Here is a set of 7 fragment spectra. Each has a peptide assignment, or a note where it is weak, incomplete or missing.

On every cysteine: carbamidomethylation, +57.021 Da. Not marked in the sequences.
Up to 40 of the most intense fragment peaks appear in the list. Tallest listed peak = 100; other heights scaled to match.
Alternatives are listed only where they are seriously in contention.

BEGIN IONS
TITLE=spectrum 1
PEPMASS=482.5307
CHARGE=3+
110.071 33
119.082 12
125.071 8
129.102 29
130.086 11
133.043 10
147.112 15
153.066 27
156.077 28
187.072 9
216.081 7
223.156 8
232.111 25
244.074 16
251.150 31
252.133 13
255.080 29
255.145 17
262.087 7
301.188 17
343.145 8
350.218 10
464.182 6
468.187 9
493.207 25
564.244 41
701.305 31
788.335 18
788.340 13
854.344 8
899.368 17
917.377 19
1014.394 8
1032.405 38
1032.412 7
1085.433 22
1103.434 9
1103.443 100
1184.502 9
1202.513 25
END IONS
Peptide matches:
1. T[-18.0106]CVADESHAGCEK	0.40
2. TCVAD[-18.0106]ESHAGCEK	0.40
3. another sequence or form	0.20
Localization is not certain.
Interpreted peaks, taking the likeliest candidate:
imm H: 110.071
y1-H2O: 129.102
y1-NH3: 130.086
imm C(cam): 133.043
y1: 147.112
int AD: 187.072
a2: 216.081
b2: 244.074
b3: 343.145
b9-H2O^2: 468.187
y4: 493.207
y5: 564.244
y6: 701.305
y7: 788.335
y8-H2O: 899.368
y8: 917.377
y9-H2O: 1014.394
y9: 1032.405
y10-H2O: 1085.433
y10: 1103.443
y11-H2O: 1184.502
y11: 1202.513

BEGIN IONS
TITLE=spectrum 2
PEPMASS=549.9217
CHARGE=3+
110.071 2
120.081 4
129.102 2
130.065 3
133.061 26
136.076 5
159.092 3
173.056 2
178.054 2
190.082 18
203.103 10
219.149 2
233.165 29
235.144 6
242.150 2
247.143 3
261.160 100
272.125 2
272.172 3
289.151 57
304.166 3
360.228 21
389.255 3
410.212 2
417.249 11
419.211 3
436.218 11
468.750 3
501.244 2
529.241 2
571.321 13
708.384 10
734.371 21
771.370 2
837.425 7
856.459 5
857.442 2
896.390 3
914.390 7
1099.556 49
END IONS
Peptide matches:
1. PKEEEWDPEYTPK	0.25
2. another sequence or form	0.75
Interpreted peaks:
y1-H2O: 129.102
imm Y: 136.076
imm W: 159.092
y6: 734.371
b7-H2O: 896.390
b7: 914.390

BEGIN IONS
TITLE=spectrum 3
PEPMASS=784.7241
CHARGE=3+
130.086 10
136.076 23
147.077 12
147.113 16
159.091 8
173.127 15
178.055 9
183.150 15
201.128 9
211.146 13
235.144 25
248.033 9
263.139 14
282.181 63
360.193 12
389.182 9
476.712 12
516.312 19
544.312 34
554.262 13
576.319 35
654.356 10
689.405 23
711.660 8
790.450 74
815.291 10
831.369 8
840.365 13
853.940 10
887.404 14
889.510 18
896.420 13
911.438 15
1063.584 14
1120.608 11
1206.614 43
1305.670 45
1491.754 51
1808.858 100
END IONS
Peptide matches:
1. VYPLAPGCGDTTGSSVTLGCLVK	0.90
Interpreted peaks:
y1-NH3: 130.086
imm Y: 136.076
y1: 147.113
int PL-CO: 183.150
int PL: 211.146
a2: 235.144
b2: 263.139
int PLA: 282.181
b3: 360.193
b5: 544.312
y5: 576.319
y6: 689.405
y7: 790.450
y18-NH3^2: 896.420
y10: 1063.584
y11: 1120.608
y13-NH3: 1305.670
y18: 1808.858

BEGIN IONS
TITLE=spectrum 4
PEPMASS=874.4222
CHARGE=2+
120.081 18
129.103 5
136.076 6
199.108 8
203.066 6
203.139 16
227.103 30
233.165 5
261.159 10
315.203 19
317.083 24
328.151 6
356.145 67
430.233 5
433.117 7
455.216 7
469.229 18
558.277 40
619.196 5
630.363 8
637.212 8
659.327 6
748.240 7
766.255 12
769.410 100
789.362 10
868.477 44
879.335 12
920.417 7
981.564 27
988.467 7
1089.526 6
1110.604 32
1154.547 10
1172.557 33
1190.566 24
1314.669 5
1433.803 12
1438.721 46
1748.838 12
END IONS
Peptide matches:
1. IFVGNVDGADTTPEELA	0.90
Interpreted peaks:
imm F: 120.081
y2: 203.139
a2: 233.165
b2: 261.159
int TPE: 328.151
int PEE: 356.145
int PEEL: 469.229
y5: 558.277
b6: 630.363
y6: 659.327
b10: 988.467
b11: 1089.526
b12-H2O: 1172.557
b12: 1190.566

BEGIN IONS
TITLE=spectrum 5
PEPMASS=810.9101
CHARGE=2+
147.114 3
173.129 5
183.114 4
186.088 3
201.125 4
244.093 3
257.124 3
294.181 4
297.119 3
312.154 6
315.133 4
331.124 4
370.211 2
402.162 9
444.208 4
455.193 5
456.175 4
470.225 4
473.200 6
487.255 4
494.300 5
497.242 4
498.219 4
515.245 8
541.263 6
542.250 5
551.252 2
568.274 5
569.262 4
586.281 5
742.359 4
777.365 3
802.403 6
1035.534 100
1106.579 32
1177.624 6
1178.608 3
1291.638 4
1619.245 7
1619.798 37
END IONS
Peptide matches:
1. LSENAAPSDLESIFK	0.99
Interpreted peaks:
y1: 147.114
a2: 173.129
b2-H2O: 183.114
int NA: 186.088
b2: 201.125
int EN: 244.093
int NAA: 257.124
y2: 294.181
b3-H2O: 312.154
int SEN: 331.124
int SENA: 402.162
b4: 444.208
y4: 494.300
b5-H2O: 497.242
b5-NH3: 498.219
b5: 515.245
b6-H2O: 568.274
b6-NH3: 569.262
b6: 586.281
precursor-NH3^2: 802.403
y9: 1035.534
y10: 1106.579
y11: 1177.624
y12: 1291.638

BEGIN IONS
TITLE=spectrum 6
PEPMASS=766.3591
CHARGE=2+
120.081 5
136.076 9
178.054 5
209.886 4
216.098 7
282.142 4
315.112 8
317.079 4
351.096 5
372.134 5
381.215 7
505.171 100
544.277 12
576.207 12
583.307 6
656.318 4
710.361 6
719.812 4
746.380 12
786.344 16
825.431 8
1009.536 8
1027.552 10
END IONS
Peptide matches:
1. TTPPSVYPLAPGCGD	0.90
Interpreted peaks:
imm Y: 136.076
b3-H2O: 282.142
int PGC: 315.112
y3: 351.096
int PGCG: 372.134
int PPSV: 381.215
y5: 505.171
int PPSVY: 544.277
y6: 576.207
b6: 583.307
y8: 786.344
b10-H2O: 1009.536
b10: 1027.552

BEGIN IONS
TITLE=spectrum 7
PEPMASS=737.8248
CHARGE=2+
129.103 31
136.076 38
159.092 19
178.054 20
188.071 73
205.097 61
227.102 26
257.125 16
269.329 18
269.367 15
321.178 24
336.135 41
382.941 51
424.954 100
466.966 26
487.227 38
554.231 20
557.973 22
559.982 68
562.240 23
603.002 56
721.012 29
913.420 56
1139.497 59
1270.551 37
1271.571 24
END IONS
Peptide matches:
1. DNTRPGANSPEMW	0.80
2. another sequence or form	0.20
Interpreted peaks:
imm W: 159.092
y1: 205.097
y2: 336.135
b4: 487.227
y4: 562.240
b9: 913.420
b11: 1139.497
b12: 1270.551

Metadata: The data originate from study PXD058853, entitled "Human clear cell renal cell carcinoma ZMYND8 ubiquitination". Sample origin: Homo sapiens. The peptides come from proteins digested with trypsin. Tandem mass spectra were obtained on LTQ Orbitrap Elite. Charge deconvolution was applied to those fragments whose charge was readable.